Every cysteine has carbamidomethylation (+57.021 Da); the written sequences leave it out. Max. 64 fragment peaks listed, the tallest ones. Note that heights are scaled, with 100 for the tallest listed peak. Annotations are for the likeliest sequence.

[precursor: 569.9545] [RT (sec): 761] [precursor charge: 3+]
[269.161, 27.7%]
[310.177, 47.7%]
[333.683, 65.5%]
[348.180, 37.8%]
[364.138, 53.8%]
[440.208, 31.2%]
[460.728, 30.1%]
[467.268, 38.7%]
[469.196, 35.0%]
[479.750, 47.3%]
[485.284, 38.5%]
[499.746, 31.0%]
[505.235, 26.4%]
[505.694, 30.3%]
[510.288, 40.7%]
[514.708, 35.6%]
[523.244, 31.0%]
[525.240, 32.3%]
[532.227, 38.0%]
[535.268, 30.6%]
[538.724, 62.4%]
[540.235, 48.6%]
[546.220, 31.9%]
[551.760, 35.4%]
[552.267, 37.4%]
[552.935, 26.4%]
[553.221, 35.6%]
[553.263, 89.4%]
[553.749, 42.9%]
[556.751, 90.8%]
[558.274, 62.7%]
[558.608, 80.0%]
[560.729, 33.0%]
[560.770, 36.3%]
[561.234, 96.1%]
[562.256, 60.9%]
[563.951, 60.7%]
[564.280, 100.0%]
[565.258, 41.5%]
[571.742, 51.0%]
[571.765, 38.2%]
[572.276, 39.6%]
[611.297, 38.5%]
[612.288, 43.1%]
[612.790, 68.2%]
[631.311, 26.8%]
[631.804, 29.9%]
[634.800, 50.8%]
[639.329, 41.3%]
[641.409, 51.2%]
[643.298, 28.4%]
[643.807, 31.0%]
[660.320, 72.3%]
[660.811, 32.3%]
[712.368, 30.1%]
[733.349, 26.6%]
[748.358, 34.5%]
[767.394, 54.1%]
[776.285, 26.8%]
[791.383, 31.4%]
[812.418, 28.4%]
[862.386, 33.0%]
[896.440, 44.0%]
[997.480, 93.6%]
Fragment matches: y2 = 310.177 | y7-NH3(2+) = 440.208 | b4-H2O = 467.268 | b4 = 485.284 | y4 = 510.288 | b9(2+) = 535.268 | precursor-H2O(3+) = 563.951 | precursor-NH3(3+) = 564.280 | y10(2+) = 612.288 | b11-NH3(2+) = 634.800 | y5 = 639.329 | b11(2+) = 643.298 | y11-H2O(2+) = 660.320 | y11-NH3(2+) = 660.811 | y12(2+) = 733.349 | y6 = 767.394 | b7 = 812.418 | y7 = 896.440 | y8 = 997.480
Best hit: KNKNPETEQESLYK
How sure: secure, 99%
Modified residues: none; Elemental formula: C73H118N20O27; Precursor mass error: -3.4 ppm; Matched intensity: 32%; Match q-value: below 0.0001; Order not shown by the fragments: K1-N2, K3-N4, P5-E6, Y13-K14

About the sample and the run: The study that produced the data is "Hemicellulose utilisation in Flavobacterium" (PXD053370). Sample: Flavobacterium sp. F52. Experimental condition: strain: DSM2064 (UW101); material: whole cells; medium: minimal A medium with glucose. Proteins were cut into peptides with trypsin. The mass spectrometer used for acquisition was Orbitrap Fusion.